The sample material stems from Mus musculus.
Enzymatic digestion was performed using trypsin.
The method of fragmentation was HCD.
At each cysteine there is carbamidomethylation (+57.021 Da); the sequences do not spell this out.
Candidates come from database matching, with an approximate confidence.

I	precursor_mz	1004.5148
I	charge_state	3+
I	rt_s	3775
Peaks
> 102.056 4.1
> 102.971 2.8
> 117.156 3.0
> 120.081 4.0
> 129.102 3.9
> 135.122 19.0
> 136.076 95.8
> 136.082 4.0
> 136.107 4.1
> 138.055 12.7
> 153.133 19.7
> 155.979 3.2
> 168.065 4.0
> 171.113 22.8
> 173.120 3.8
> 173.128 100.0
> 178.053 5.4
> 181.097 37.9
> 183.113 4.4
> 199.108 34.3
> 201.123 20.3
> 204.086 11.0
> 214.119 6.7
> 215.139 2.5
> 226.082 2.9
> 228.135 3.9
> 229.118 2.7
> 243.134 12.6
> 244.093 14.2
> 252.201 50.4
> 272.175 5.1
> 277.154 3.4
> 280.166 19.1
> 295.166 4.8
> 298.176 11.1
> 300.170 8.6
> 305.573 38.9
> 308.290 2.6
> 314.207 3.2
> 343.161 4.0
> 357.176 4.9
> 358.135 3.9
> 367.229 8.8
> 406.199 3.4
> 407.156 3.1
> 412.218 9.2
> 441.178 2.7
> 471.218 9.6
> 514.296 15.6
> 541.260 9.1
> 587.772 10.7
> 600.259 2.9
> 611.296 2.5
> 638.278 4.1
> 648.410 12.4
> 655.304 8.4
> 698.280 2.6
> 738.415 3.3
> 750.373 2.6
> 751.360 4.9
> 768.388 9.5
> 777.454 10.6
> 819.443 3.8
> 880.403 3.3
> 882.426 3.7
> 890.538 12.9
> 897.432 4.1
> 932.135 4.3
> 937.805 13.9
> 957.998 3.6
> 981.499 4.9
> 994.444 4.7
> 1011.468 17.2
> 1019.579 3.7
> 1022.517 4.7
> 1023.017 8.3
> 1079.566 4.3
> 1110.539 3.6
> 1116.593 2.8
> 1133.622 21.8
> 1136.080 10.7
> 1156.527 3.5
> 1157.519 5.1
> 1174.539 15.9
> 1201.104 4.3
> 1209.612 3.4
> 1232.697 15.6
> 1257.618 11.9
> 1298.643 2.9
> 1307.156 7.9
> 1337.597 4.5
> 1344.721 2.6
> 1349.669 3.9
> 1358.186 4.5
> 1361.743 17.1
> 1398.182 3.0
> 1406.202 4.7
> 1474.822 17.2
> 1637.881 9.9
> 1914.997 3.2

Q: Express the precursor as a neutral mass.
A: In daltons, 3010.523, from (m/z − 1.00728) × 3.

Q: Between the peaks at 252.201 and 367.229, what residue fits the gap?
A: Peak-to-peak difference 115.028; matches aspartate (D), residue mass 115.027.

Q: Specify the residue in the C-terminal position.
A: K, lysine.

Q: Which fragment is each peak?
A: 173.128 a2, 136.076 imm(Y), 252.201 y2, 181.097 internal PT-H2O, 199.108 internal PT, 171.113 internal PT-CO, 1133.622 y9, 201.123 b2, 153.133 y1, 280.166 b3-H2O, 135.122 y1-H2O, 1474.822 y12, 1361.743 y11, 514.296 y4, 1232.697 y10, 244.093 internal NE, 937.805 y23+++, 890.538 y7, 243.134 internal LE, 648.410 y5, 1257.618 y20++, 298.176 b3, 1136.080 y18++, 777.454 y6, 1637.881 y13, 471.218 internal NENL, 412.218 internal PTVN, 541.260 internal PTVNE, 367.229 y3, 655.304 internal PTVNEN, 1023.017 y16++ 13C, 1307.156 y21++, 214.119 internal VN, 357.176 internal ENL, 1406.202 y23++, 1022.517 y16++, 183.113 b2-H2O, 102.056 imm(E), 136.107 y1-NH3, 343.161 internal VNE, 120.081 imm(F), 228.135 internal NL, 358.135 internal NEN, 819.443 y13++, 1019.579 y8, 957.998 y15++, 277.154 internal YL, 406.199 internal YLE, 1914.997 y15, 407.156 internal ENY, 226.082 internal NE-H2O, 1298.643 y21-NH3++, 1116.593 y9-NH3, 229.118 internal EV, 441.178 internal NYY, 215.139 internal LE-CO

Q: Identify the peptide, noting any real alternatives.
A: SIPTVNENLENYYLEVNELEK(+6.02)FDVK(+6.02) (firm, 99%)